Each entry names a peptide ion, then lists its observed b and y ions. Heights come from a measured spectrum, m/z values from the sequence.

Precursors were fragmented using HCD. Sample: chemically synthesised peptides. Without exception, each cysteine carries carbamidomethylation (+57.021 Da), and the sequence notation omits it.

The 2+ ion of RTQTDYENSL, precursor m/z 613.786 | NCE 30
132.10 18 <y1>
219.13 47 <y2>
258.16 3 <b2>
301.65 2 <b5^2>
333.18 7 <y3>
383.18 3 <b6^2>
386.21 15 <b3>
447.70 5 <b7^2>
487.26 11 <b4>
504.72 3 <b8^2>
548.24 24 <b9^2>
602.29 65 <b5>
765.35 53 <b6>
894.40 100 <b7>
1008.44 54 <b8>
1095.47 14 <b9>

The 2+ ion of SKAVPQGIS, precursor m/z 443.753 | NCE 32
106.05 36 <y1>
216.13 28 <b2>
219.13 9 <y2>
242.15 6 <b5^2>
276.16 2 <y3>
287.17 23 <b3>
306.18 7 <b6^2>
334.69 18 <b7^2>
386.24 71 <b4>
404.21 6 <y4>
501.27 63 <y5>
611.35 15 <b6>
668.37 100 <b7>
781.46 8 <b8>

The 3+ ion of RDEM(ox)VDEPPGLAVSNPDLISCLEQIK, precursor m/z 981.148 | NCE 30
147.11 10 <y1>
260.20 7 <y2>
388.26 9 <y3>
401.18 3 <b3>
446.18 2 <b7^2>
494.71 13 <b8^2>
517.30 10 <y4>
548.21 3 <b4>
571.74 37 <b10^2>
628.28 37 <b11^2>
630.38 10 <y5>
647.28 12 <b5>
658.35 25 <y11^2>
663.80 39 <b12^2>
713.34 12 <b13^2>
715.37 3 <y12^2>
756.85 6 <b14^2>
762.31 27 <b6>
790.41 14 <y6>
877.44 66 <y7>
891.35 100 <b7>
976.46 3 <b18^2>
988.40 9 <b8>
990.53 23 <y8>
1026.05 7 <y19^2>
1103.61 17 <y9>
1142.48 39 <b10>
1218.64 9 <y10>
1255.56 13 <b11>
1315.69 72 <y11>
1326.60 24 <b12>
1425.67 12 <b13>
1429.74 13 <y12>
1516.77 19 <y13>
1626.74 3 <b15>

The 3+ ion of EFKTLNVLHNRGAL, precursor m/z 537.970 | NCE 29
132.10 18 <y1>
203.14 2 <y2>
277.12 4 <b2>
334.19 38 <y6^2>
367.20 1 <b6^2>
390.73 15 <y7^2>
405.21 2 <b3>
416.26 3 <y4>
416.73 2 <b7^2>
440.26 16 <y8^2>
497.28 14 <y9^2>
506.26 1 <b4>
530.30 39 <y5>
553.83 21 <y10^2>
604.35 73 <y11^2>
667.36 100 <y6>
668.40 64 <y12^2>
733.39 8 <b6>
740.90 4 <b13^2>
741.93 4 <y13^2>
780.45 25 <y7>
832.46 7 <b7>
879.52 3 <y8>
945.54 2 <b8>
993.56 3 <y9>

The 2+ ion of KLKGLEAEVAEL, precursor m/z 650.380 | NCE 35
132.10 48 <y1>
242.19 13 <b2>
261.14 16 <y2>
332.18 10 <y3>
370.28 14 <b3>
370.74 10 <b7^2>
427.30 5 <b4>
435.26 36 <b8^2>
484.79 25 <b9^2>
520.31 6 <b10^2>
540.39 22 <b5>
584.83 3 <b11^2>
669.43 25 <b6>
740.47 36 <b7>
869.51 100 <b8>
968.58 54 <b9>
1039.61 44 <b10>
1058.57 2 <y10>
1168.66 14 <b11>

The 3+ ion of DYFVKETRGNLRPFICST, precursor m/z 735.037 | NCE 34
120.07 27 <y1>
207.10 18 <y2>
279.10 100 <b2>
367.13 11 <y3>
426.17 32 <b3>
525.23 2 <b4>
660.85 4 <y11^2>
711.37 30 <y12^2>
724.33 4 <y6>
740.39 3 <b12^2>
775.89 21 <y13^2>
782.37 2 <b6>
839.94 64 <y14^2>
862.45 4 <b14^2>
889.47 57 <y15^2>
918.99 3 <b15^2>
963.01 48 <y16^2>
999.01 2 <b16^2>
1164.58 2 <y10>